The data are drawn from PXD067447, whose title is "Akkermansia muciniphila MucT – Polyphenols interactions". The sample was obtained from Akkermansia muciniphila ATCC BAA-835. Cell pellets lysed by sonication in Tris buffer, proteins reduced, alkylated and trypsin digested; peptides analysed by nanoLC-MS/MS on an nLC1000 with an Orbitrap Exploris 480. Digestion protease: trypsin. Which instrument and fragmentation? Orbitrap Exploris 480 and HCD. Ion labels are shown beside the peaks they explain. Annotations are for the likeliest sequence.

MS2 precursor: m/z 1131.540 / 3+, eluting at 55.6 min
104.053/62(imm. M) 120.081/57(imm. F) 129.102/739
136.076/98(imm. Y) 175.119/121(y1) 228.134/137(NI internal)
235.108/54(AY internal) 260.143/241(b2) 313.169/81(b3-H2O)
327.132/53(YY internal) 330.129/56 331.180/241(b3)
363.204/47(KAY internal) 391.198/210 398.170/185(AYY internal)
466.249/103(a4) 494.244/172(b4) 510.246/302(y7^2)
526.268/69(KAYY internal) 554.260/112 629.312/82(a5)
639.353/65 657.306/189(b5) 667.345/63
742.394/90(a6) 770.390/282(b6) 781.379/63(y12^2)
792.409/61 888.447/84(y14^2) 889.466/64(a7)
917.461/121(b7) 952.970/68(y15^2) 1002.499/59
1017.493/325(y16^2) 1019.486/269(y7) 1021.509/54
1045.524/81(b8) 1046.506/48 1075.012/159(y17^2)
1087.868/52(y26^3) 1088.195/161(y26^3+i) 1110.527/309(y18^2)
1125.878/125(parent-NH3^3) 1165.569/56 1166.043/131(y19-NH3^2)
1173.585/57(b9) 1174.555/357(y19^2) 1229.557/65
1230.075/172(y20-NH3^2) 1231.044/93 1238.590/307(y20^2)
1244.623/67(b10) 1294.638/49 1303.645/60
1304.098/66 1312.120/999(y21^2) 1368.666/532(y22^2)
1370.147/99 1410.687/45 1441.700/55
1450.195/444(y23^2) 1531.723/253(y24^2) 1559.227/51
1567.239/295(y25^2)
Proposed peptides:
1) MKAYYIFQQADEETISNILDWMRNQER (firm)
Molecular formula: C149H226N40O47S2
Calculated mass: 3391.5965 Da
Cleavages seen: 16 of 26
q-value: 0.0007
Protein match: Uncharacterized protein (Amuc_0229, B2UMC3)
Location: 1-27
Observed mass: 3391.598 Da
Order not fixed by the main ion series: T14-I15, S16-D20, W21-E26